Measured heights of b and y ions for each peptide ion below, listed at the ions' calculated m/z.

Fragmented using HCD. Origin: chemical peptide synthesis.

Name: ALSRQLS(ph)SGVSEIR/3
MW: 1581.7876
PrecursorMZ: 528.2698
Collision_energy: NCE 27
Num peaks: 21
175.119 12 y1
185.128 20 b2
252.642 4 y4(2+)
288.203 21 y2
302.177 4 y5(2+)
335.206 1 b6(2+)
374.203 2 y7(2+)
417.246 10 y3
428.262 3 b4
490.732 2 b9(2+)
504.278 100 y4
556.320 8 b5
603.346 13 y5
656.324 4 y11(2+)
660.367 22 y6
669.404 9 b6
699.840 61 y12(2+)
747.400 9 y7
756.383 4 y13(2+)
914.398 2 y8
980.456 4 b9

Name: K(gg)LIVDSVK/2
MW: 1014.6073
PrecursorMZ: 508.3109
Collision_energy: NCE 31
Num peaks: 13
147.113 26 y1
246.181 4 y2
333.213 17 y3
356.229 14 b2
448.240 17 y4
469.313 17 b3
547.309 36 y5
568.382 4 b4
660.393 100 y6
683.409 5 b5
770.441 6 b6
773.477 36 y7
869.509 3 b7

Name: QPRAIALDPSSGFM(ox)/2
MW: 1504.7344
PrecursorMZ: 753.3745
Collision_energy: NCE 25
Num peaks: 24
166.053 77 y1
313.122 38 y2
370.143 26 y3
382.220 1 b3
453.257 2 b4
457.175 32 y4
544.207 5 y5
566.341 14 b5
568.807 2 b11(2+)
597.317 13 b12(2+)
637.378 11 b6
641.260 100 y6
670.852 13 b13(2+)
689.345 4 y13(2+)
750.462 35 b7
756.287 32 y7
865.489 92 b8
869.371 5 y8
940.408 8 y9
962.542 2 b9
1049.574 19 b10
1136.606 20 b11
1193.627 20 b12
1340.696 18 b13

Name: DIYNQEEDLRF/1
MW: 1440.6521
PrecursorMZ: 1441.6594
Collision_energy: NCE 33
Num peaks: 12
229.118 5 b2
322.187 7 y2
392.182 5 b3
435.271 100 y3
506.225 4 b4
550.298 9 y4
634.283 4 b5
679.341 7 y5
763.326 1 b6
808.384 1 y6
936.442 2 y7
1326.632 2 y10

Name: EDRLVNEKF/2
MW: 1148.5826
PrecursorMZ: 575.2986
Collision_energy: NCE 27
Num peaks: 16
166.086 13 y1
294.181 19 y2
401.178 5 b3
423.224 4 y3
428.712 2 b7(2+)
453.264 12 y7(2+)
492.759 17 b8(2+)
510.777 10 y8(2+)
514.262 6 b4
537.267 7 y4
613.330 32 b5
636.335 2 y5
727.373 32 b6
749.419 2 y6
856.416 100 b7
984.511 12 b8